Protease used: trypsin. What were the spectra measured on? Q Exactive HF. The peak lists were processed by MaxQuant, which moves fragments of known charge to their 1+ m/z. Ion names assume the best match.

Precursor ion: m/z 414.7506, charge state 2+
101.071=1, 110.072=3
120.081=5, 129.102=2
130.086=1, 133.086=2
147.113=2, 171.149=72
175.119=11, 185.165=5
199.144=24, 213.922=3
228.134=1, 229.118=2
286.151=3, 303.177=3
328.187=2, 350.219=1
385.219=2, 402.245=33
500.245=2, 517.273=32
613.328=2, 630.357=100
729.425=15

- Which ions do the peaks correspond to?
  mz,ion
101.071,imm. Q
171.149,a2
175.119,y1
199.144,b2
228.134,VQ internal
229.118,ID internal
286.151,y2-NH3
303.177,y2
328.187,VID internal
385.219,y3-NH3
402.245,y3
500.245,y4-NH3
517.273,y4
613.328,y5-NH3
630.357,y5
729.425,y6

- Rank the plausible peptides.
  {"VVIDVQR": "firm"}

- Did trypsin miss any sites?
  None were missed.

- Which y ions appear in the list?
  y1, y2, y3, y4, y5 and y6.

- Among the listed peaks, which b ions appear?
  b2.

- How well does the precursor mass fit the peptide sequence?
  The theoretical value, m/z 414.7505, yields a relative error of +0.2 ppm.